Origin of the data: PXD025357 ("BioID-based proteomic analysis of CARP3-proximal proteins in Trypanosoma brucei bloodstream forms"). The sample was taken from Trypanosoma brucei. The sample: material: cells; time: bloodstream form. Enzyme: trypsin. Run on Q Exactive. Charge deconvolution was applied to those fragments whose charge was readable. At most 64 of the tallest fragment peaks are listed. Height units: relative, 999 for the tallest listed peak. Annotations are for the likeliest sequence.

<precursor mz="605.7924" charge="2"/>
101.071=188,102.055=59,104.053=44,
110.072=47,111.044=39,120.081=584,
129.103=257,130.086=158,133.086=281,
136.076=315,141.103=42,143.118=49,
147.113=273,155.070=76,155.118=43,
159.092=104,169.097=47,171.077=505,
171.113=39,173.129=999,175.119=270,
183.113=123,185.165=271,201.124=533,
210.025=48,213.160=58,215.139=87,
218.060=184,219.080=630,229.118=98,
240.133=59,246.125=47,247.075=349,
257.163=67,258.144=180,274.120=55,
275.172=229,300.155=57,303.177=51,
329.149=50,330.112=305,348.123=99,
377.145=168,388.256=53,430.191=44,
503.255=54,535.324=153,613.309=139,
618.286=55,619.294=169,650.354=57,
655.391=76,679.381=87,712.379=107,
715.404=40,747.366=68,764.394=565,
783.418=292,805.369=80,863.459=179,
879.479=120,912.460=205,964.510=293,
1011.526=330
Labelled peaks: y1 at 147.113; y2 at 275.172; y3 at 388.256; y4 at 535.324; y5 at 650.354; y6 at 764.394; y7 at 863.459; y8 at 964.510; b2 at 247.075; b3 at 348.123; y1-H2O at 129.103; y1-NH3 at 130.086; y2-H2O at 257.163; y2-NH3 at 258.144; y6-NH3 at 747.366; b3-H2O at 330.112; a2 at 219.080; int(NDF) at 377.145; int(TVND) at 430.191; Imm-Q at 101.071; Imm-M at 104.053; Imm-F at 120.081
Best hit: DMTVNDFIQK 0.99
Modifications: none | Formula: C52H83N13O18S | Precursor mass error: +0.2 ppm | Share of listed intensity explained: 44% | Measured neutral mass: 1209.570 Da | Order not fixed by the main ion series: D1-M2